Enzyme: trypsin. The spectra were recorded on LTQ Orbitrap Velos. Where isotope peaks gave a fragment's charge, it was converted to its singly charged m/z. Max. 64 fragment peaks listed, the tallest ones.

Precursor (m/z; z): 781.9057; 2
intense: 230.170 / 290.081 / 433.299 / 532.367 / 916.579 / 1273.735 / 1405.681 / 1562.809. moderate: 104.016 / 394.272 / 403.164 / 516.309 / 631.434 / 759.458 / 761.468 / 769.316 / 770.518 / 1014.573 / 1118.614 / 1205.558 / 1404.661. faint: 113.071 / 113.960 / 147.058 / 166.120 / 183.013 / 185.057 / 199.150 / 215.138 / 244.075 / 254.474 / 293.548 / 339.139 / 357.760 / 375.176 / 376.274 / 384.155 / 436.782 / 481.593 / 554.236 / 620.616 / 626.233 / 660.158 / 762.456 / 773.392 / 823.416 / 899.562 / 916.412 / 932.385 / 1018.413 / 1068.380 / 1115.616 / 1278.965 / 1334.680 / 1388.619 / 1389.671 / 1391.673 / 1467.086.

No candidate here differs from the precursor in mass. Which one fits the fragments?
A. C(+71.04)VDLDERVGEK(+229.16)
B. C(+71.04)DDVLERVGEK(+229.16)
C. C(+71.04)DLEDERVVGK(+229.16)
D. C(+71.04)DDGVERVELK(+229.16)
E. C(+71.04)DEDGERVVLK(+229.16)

Option: C; peptide: C(+71.04)DLEDERVVGK(+229.16). The b and y ion matches total 1 for A, 3 for B, 11 for C, 3 for D and 3 for E.

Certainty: 0.99
Peak assignments: y1 at 376.274, y2 at 433.299, y3 at 532.367, y4 at 631.434, y5 2+ at 394.272, y6 at 916.579, y7 2+ at 516.309, y9 at 1273.735, b2 at 290.081, b3 at 403.164, b7 at 932.385, y5-NH3 at 770.518, y6-NH3 at 899.562, y7-NH3 at 1014.573, a1 at 147.058, p-NH3 2+ at 773.392, p at 1562.809, tag ion at 230.170